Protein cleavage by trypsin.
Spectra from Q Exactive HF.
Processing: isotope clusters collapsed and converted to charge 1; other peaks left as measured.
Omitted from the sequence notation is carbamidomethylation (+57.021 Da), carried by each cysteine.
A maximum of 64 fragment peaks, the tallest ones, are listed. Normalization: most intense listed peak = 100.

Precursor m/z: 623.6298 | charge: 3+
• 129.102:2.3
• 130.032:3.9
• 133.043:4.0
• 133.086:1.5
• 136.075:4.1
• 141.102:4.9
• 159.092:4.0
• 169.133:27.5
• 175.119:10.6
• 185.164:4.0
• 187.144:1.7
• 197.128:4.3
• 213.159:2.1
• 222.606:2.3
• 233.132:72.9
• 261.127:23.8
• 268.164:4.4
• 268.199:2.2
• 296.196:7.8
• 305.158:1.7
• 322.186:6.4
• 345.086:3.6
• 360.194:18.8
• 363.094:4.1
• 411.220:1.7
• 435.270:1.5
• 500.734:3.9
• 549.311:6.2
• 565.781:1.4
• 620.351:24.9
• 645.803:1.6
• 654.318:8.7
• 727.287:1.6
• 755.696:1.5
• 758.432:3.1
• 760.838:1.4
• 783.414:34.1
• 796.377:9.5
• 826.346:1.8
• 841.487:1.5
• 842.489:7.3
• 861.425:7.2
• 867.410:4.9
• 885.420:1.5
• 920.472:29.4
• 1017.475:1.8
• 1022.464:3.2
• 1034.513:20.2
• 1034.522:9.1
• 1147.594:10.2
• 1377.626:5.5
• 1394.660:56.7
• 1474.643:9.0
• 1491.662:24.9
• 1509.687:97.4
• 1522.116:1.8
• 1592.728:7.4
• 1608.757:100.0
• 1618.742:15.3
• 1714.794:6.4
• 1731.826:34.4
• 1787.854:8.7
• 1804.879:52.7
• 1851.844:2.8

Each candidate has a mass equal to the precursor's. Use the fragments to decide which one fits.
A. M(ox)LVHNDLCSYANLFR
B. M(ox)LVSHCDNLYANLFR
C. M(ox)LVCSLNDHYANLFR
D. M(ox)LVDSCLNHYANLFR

The answer is D. Matched b and y ions: 11 for A, 11 for B, 12 for C and 16 for D.

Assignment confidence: 99%
Marked peaks: 133.043 (imm C(cam)), 136.075 (imm Y), 175.119 (y1), 185.164 (int LV-CO), 197.128 (b2-CH4SO), 213.159 (int LV), 233.132 (a2), 261.127 (b2), 296.196 (b3-CH4SO), 305.158 (y2-NH3), 322.186 (y2), 345.086 (int DSC-H2O), 360.194 (b3), 363.094 (int DSC), 411.220 (b4-CH4SO), 435.270 (y3), 549.311 (y4), 620.351 (y5), 645.803 (y10-NH3^2), 654.318 (y10^2), 783.414 (y6), 861.425 (y14^2), 920.472 (y7), 1022.464 (b9-CH4SO), 1034.513 (y8), 1147.594 (y9), 1377.626 (y11-NH3), 1394.660 (y11), 1491.662 (y12-H2O), 1509.687 (y12), 1608.757 (y13)